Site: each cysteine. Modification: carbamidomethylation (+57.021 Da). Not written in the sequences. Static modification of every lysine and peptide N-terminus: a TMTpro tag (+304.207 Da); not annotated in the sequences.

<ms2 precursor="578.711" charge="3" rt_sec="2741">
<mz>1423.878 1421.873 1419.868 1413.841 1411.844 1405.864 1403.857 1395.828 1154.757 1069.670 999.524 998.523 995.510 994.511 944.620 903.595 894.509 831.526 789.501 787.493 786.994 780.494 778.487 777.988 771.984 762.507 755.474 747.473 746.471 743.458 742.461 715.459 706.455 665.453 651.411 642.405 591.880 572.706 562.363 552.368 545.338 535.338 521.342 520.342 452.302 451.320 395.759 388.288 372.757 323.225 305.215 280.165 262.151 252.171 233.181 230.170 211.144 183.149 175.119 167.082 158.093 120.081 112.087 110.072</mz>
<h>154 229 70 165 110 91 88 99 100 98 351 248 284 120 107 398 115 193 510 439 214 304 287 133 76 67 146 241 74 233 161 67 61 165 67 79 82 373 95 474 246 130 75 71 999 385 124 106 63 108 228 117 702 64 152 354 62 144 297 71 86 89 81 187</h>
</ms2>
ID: TRPILSPLTK
Estimated confidence: almost certain
Modified residues: only the fixed ones
Chemical formula: C67[13C]14H142N16[15N]4O20
Theoretical neutral mass: 1733.1060 Da
Backbone bonds with an ion: 5 of 9
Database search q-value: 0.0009
Order not fixed by the main ion series: T1-R2, P3-S6
Peak labels: [(112.09, "immonium R-NH3"), (305.22, "whole tag"), (451.32, "y1"), (535.34, "b7 2+"), (545.34, "b2-NH3"), (552.37, "y2"), (562.36, "b2"), (572.71, "parent-H2O 3+"), (591.88, "b8 2+"), (642.41, "b9 2+"), (665.45, "y3"), (755.47, "b4-NH3"), (762.51, "y4"), (831.53, "y5-H2O"), (944.62, "y6-H2O"), (1069.67, "b7"), (1154.76, "y8-H2O")]

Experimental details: Recorded for this sample: organism: Homo sapiens; influenza A virus; strain: A549; material: cells; fraction: F13. Digestion of the proteins employed trypsin. How were the ions fragmented? By HCD.